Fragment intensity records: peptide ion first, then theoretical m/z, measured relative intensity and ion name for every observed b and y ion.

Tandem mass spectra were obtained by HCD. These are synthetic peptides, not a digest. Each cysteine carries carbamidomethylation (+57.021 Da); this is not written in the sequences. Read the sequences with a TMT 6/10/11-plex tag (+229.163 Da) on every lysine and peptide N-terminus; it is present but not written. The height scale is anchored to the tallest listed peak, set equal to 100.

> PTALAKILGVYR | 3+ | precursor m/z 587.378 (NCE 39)
[
175.119   92.0 <y1>
327.223   2.0 <b1>
338.182   11.0 <y2>
428.271   11.0 <b2>
437.251   4.0 <y3>
494.272   22.0 <y4>
499.308   22.0 <b3>
520.847   78.0 <b6²⁺>
539.353   14.0 <y7²⁺>
574.871   15.0 <y8²⁺>
577.389   73.0 <b7²⁺>
607.356   20.0 <y5>
612.392   17.0 <b4>
631.413   19.0 <y9²⁺>
633.931   38.0 <b8²⁺>
662.442   100.0 <b9²⁺>
666.932   20.0 <y10²⁺>
683.429   9.0 <b5>
711.976   67.0 <b10²⁺>
717.456   23.0 <y11²⁺>
720.440   11.0 <y6>
793.508   45.0 <b11²⁺>
1077.698   3.0 <y7>
1148.735   6.0 <y8>
1261.819   3.0 <y9>
]

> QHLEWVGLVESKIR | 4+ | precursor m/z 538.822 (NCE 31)
[
175.119   5.4 <y1>
248.147   14.3 <b2²⁺>
304.690   17.9 <b3²⁺>
358.229   26.8 <b1>
366.750   5.4 <y4²⁺>
369.211   44.7 <b4²⁺>
431.271   1.8 <y5²⁺>
462.250   26.8 <b5²⁺>
480.806   5.4 <y6²⁺>
495.288   44.7 <b2>
511.785   8.9 <b6²⁺>
537.348   7.1 <y7²⁺>
540.295   7.1 <b7²⁺>
565.858   100.0 <y8²⁺>
608.372   7.1 <b3>
615.393   48.2 <y9²⁺>
708.432   58.9 <y10²⁺>
737.414   17.9 <b4>
772.954   37.5 <y11²⁺>
829.496   3.6 <y12²⁺>
923.494   3.6 <b5>
1130.709   1.8 <y8>
]

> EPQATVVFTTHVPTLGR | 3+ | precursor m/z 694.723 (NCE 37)
[
175.119   19.0 <y1>
232.140   6.0 <y2>
272.166   2.0 <y5²⁺>
345.224   3.0 <y3>
359.213   48.0 <b1>
446.272   3.0 <y4>
456.266   7.0 <b2>
491.277   1.0 <y9²⁺>
543.325   100.0 <y5>
564.812   1.0 <y10²⁺>
584.324   39.0 <b3>
642.393   29.0 <y6>
655.361   41.0 <b4>
756.409   59.0 <b5>
779.452   24.0 <y7>
855.477   43.0 <b6>
862.478   2.0 <y16²⁺>
880.500   18.0 <y8>
954.546   29.0 <b7>
981.548   17.0 <y9>
1101.614   8.0 <b8>
1128.616   17.0 <y10>
1202.662   4.0 <b9>
1227.684   9.0 <y11>
1326.753   3.0 <y12>
]

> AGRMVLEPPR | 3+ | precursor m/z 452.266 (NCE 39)
[
175.119   61.0 <y1>
185.116   2.0 <y3²⁺>
257.669   31.0 <b3²⁺>
272.172   10.0 <y2>
301.207   6.0 <b1>
323.189   5.0 <b4²⁺>
358.229   7.0 <b2>
369.224   100.0 <y3>
372.723   18.0 <b5²⁺>
429.265   25.0 <b6²⁺>
493.786   87.0 <b7²⁺>
498.267   10.0 <y4>
499.284   4.0 <y8²⁺>
527.795   3.0 <y9²⁺>
542.313   14.0 <b8²⁺>
611.351   24.0 <y5>
710.420   11.0 <y6>
841.460   10.0 <y7>
986.565   2.0 <b7>
]